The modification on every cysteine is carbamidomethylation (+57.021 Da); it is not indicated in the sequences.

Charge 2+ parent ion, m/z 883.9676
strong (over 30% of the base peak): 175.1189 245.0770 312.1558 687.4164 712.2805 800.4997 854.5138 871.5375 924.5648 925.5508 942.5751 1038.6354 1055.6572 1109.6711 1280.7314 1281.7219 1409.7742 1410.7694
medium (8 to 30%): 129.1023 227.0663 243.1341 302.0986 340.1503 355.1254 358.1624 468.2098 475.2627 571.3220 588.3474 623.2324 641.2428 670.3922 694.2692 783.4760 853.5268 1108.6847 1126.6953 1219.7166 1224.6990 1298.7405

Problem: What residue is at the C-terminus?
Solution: Arginine, symbol R.

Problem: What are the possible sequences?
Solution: (-18.01)-EDIEGDALAALVLNSVR
Confidence in the match: very strong

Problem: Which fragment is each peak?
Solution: {"y(1)": 175.12, "b(2)": 227.07, "internal IE": 243.13, "internal EGD": 302.10, "a(3)": 312.16, "b(3)": 340.15, "internal DIE": 358.16, "y(4)": 475.26, "y(5)-NH3": 571.32, "y(5)": 588.35, "b(6)-H2O": 623.23, "b(6)": 641.24, "y(6)-NH3": 670.39, "y(6)": 687.42, "b(7)-H2O": 694.27, "b(7)": 712.28, "y(7)-NH3": 783.48, "y(7)": 800.50, "y(8)-H2O": 853.53, "y(8)-NH3": 854.51, "y(8)": 871.54, "y(9)-H2O": 924.56, "y(9)-NH3": 925.55, "y(9)": 942.58, "y(10)-NH3": 1038.64, "y(10)": 1055.66, "y(11)-H2O": 1108.68, "y(11)-NH3": 1109.67, "y(11)": 1126.70, "y(12)-NH3": 1224.70, "y(13)-H2O": 1280.73, "y(13)-NH3": 1281.72, "y(13)": 1298.74, "y(14)-H2O": 1409.77, "y(14)-NH3": 1410.77}

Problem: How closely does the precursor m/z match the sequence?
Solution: Calculation gives m/z 883.9678, hence an error of -0.2 ppm.

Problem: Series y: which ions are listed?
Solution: y1, y4, y5, y6, y7, y8, y9, y10, y11 and y13.

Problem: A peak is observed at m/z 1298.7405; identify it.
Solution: Ion y(13) is the peak at m/z 1298.7405: the last 13 residues (GDALAALVLNSVR), charge 1+.